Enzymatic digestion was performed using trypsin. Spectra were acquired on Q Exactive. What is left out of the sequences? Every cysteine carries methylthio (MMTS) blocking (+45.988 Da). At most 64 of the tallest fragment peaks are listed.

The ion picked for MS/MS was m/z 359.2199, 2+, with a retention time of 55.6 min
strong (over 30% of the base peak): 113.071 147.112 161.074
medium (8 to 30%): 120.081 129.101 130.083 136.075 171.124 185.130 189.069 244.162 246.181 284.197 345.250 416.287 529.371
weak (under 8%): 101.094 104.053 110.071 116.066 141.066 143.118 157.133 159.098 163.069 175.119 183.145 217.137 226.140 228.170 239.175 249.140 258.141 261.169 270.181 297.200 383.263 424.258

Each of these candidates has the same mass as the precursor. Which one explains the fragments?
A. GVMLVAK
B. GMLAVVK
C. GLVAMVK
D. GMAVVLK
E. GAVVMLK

B, that is, GMLAVVK. Matching the b and y ions to the spectrum gives 1 for A, 6 for B, 3 for C, 3 for D and 1 for E.

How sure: almost certain
Peak assignments:
y1 +K	147.112
y2 +V	246.181
y3 +V	345.250
y4 +A	416.287
y5 +L	529.371
b2 +GM	189.069
y1-H2O	129.101
y2-H2O	228.170
a2	161.074
internal AVV	270.181
internal LAV	284.197
internal LAVV	383.263
immonium M	104.053